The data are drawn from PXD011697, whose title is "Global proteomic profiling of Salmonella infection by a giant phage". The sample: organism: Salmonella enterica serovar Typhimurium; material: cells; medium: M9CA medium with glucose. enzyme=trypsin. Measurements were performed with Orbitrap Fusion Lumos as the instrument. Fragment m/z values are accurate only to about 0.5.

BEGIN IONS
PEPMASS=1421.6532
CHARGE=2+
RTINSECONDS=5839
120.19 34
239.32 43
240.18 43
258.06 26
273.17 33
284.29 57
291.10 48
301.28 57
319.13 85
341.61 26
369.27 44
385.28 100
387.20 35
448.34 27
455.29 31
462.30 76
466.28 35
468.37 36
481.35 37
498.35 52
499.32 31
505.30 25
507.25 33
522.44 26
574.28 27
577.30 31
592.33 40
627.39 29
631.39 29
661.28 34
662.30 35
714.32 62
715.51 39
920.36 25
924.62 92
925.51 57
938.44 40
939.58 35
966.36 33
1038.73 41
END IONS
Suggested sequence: unidentified
Observed mass: 2841.292 Da